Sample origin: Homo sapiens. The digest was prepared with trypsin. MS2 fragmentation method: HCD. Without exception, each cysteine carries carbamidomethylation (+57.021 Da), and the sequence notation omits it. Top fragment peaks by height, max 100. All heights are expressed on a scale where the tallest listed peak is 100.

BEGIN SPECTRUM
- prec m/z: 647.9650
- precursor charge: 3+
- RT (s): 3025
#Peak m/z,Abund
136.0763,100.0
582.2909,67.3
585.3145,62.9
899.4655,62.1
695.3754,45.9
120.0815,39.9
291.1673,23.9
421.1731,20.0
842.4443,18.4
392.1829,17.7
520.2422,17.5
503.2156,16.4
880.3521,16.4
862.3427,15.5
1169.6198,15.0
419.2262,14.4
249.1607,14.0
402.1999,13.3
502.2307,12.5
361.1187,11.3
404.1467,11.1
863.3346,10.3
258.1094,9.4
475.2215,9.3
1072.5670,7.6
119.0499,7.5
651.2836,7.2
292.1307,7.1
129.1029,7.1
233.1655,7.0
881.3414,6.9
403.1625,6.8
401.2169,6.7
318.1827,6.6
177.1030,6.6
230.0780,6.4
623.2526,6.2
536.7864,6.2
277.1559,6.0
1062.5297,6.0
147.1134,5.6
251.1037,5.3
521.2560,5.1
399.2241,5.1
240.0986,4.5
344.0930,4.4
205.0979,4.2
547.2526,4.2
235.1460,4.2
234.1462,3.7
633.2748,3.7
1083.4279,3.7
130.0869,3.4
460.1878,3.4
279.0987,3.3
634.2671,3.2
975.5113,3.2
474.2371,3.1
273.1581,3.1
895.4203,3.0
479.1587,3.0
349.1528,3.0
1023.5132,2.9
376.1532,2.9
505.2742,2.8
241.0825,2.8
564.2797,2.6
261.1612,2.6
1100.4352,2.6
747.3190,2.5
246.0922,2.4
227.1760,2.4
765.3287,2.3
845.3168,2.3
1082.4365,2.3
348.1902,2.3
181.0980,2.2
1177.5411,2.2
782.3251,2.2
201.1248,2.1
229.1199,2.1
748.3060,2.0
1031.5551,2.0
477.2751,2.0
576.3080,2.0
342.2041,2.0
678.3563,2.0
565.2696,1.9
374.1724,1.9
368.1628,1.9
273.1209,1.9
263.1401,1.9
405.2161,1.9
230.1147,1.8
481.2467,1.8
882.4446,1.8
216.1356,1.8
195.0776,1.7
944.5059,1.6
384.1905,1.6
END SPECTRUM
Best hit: QEYVMNDYGFIYQGSK, 99%
Modifications: none; Mass error: +6.0 ppm; Explained intensity: 78%
Fragment annotation: 120.0815 F immonium | 129.1029 y1-H2O | 130.0869 y1-NH3 | 136.0763 Y immonium | 147.1134 y1 | 177.1030 int(GF-CO) | 205.0979 int(GF) | 216.1356 y2-H2O | 230.0780 int(ND) | 230.1147 a2 | 233.1655 int(FI-CO) | 234.1462 y2 | 235.1460 int(YV-CO) | 240.0986 b2-H2O | 241.0825 b2-NH3 | 246.0922 int(MN) | 249.1607 int(IY-CO) | 251.1037 int(DY-CO) | 258.1094 b2 | 261.1612 int(FI) | 263.1401 int(YV) | 273.1209 int(QGS) | 273.1581 y3-H2O | 277.1559 int(IY) | 279.0987 int(DY) | 291.1673 y3 | 292.1307 int(YQ) | 318.1827 int(GFI) | 348.1902 y6 2+ | 349.1528 int(YQG) | 361.1187 int(MND) | 368.1628 int(YGF) | 374.1724 int(EYV-H2O) | 392.1829 int(EYV) | 401.2169 y4-H2O | 402.1999 y4-NH3 | 403.1625 b3-H2O | 404.1467 b3-NH3 | 405.2161 int(IYQ) | 419.2262 y4 | 421.1731 b3 | 460.1878 int(VMND) | 481.2467 int(YGFI) | 502.2307 b4-H2O | 503.2156 b4-NH3 | 520.2422 b4 | 564.2797 y5-H2O | 565.2696 y5-NH3 | 582.2909 y5 | 633.2748 b5-H2O | 651.2836 b5 | 695.3754 y6 | 747.3190 b6-H2O | 748.3060 b6-NH3 | 765.3287 b6 | 842.4443 y7 | 862.3427 b7-H2O | 863.3346 b7-NH3 | 880.3521 b7 | 882.4446 y8-NH3 | 899.4655 y8 | 1062.5297 y9 | 1082.4365 b9-H2O | 1100.4352 b9